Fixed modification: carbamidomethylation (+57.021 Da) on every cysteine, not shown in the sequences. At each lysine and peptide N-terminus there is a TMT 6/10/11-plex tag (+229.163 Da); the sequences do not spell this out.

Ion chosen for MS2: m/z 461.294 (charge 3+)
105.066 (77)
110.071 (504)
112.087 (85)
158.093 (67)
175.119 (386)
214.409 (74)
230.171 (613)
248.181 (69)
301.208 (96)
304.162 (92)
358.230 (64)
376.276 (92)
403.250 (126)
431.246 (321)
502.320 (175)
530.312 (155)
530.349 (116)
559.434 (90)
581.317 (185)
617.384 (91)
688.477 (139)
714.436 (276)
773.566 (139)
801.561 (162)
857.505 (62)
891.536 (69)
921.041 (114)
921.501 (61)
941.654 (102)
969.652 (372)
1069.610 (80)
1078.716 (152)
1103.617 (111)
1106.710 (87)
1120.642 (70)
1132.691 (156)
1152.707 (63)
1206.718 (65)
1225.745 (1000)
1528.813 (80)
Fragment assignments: y(1)+ (175.119); y(5)+ (581.317); b(2)+ (688.477); b(3)+ (801.561); b(5)+ (969.652); b(6)+ (1106.710); y(1)-NH3+ (158.093); a(3)+ (773.566); a(5)+ (941.654); a(6)+ (1078.716); imm. H (110.071); imm. R-NH3 (112.087); intact tag (230.171)
Match: TKIPAHTR (prob. 98%)
Chemical formula: C56[13C]8H110N16[15N]2O15
Explained intensity: 44%
Cleavages seen: 5 of 7
Protein: Target of rapamycin complex subunit LST8 (MLST8, Q9BVC4)
Species: Homo sapiens

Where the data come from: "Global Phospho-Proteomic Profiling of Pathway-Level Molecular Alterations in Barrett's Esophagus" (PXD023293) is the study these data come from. This one is from Homo sapiens. Digestion of the proteins employed trypsin. The peptides were measured on Q Exactive HF-X. These are deconvoluted peaks, so an ion of higher charge, the precursor included, can appear at its 1+ m/z.